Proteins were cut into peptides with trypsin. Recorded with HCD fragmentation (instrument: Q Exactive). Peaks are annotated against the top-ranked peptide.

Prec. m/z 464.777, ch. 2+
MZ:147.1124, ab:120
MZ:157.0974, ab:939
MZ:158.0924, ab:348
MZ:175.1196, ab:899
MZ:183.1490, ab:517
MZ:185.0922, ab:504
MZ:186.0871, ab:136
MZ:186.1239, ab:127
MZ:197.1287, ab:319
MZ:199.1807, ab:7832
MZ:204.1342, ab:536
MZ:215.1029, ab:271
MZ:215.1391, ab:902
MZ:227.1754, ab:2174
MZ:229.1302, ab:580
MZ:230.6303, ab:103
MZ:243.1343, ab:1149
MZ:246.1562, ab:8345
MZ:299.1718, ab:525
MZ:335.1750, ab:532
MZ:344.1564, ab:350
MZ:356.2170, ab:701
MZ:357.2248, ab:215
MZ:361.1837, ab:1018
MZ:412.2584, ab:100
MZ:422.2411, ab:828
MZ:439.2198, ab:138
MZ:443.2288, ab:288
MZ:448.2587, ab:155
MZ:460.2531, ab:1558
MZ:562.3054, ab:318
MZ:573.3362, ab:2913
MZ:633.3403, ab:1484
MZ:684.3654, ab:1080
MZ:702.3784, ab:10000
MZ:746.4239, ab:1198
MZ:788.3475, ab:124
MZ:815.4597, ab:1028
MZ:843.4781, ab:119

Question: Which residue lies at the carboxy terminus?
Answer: R, that is, arginine.

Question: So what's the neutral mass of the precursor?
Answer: From (m/z − 1.00728) × 2 we get 927.539 Da.

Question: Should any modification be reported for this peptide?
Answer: Negative.

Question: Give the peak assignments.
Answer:
| m/z | ion |
|---|---|
| 175.1196 | y1 +R |
| 246.1562 | y2 +A |
| 361.1837 | y3 +D |
| 460.2531 | y4 +V |
| 230.6303 | y4²⁺ |
| 573.3362 | y5 +I |
| 702.3784 | y6 +E |
| 815.4597 | y7 +I |
| 227.1754 | b2 +LI |
| 356.2170 | b3 +E |
| 158.0924 | y1-NH3 |
| 229.1302 | y2-NH3 |
| 344.1564 | y3-NH3 |
| 443.2288 | y4-NH3 |
| 684.3654 | y6-H2O |
| 199.1807 | a2 |
| 215.1029 | int. VD |
| 215.1391 | int. IE-CO |
| 243.1343 | int. IE |

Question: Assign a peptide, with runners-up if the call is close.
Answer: LIEIVDAR
Probability: 0.98
Alternative assignments: none

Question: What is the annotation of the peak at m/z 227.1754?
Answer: The peak at m/z 227.1754 is the ion b2, which here means the first 2 residues (LI), charge 1+.

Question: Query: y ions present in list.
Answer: y1, y2, y3, y4, y5, y6 and y7.

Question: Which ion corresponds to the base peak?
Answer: That's y6 at m/z 702.3784, in other words the last 6 residues (EIVDAR), charge 1+.